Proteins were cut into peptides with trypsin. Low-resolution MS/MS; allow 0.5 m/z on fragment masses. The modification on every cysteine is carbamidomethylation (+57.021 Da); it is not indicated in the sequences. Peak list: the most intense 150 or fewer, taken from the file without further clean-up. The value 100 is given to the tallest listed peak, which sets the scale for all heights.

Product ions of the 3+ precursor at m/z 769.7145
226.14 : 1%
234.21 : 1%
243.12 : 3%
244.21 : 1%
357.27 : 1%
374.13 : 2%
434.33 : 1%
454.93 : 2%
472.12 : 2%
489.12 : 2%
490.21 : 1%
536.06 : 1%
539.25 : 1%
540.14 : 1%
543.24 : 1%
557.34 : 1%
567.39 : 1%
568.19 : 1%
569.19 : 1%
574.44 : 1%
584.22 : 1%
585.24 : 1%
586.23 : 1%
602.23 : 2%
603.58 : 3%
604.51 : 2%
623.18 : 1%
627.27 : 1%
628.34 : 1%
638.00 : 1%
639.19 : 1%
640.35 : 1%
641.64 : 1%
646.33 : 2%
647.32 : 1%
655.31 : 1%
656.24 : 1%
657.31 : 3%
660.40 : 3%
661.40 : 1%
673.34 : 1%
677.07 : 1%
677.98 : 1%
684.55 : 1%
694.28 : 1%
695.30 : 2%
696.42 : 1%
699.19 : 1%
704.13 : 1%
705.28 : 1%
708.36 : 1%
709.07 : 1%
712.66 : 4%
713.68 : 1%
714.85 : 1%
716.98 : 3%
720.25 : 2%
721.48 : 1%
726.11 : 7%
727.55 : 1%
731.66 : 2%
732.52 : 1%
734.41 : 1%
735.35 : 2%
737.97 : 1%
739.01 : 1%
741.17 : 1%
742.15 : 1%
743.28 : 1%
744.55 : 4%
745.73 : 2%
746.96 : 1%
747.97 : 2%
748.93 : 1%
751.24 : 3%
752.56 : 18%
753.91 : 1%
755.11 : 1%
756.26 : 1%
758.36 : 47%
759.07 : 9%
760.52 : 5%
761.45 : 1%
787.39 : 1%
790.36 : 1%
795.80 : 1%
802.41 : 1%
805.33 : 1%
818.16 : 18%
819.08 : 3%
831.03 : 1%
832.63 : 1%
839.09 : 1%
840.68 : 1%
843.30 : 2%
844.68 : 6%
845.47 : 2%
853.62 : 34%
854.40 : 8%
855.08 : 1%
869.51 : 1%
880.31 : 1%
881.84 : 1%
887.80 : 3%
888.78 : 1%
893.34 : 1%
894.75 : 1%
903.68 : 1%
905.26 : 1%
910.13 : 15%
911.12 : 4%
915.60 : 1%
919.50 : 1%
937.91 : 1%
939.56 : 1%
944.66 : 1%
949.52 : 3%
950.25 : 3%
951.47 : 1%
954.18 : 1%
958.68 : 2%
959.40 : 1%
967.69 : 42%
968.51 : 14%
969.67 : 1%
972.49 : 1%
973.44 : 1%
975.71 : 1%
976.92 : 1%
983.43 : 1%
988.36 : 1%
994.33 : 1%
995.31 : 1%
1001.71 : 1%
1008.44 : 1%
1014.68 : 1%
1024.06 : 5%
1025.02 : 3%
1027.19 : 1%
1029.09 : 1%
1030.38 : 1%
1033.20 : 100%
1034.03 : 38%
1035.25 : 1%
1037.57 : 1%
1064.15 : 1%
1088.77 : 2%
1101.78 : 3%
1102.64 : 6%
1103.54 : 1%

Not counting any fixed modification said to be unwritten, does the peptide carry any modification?
Nope.

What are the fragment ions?
660.40 y12++
716.98 y13++
818.16 y15++
853.62 y16++
910.13 y17++
967.69 y18++
1033.20 y19++
243.12 b2
374.13 b3
489.12 b4
602.23 b5
758.36 y14-H2O++
1024.06 y19-H2O++
744.55 b14-H2O++
490.21 b4 isotope

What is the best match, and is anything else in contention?
NQMDIATTLLEFGARPDAESK, very strong, 99%

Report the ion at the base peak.
m/z 1033.20 is identified as y19++, representing the last 19 residues (MDIATTLLEFGARPDAESK), charge 2+.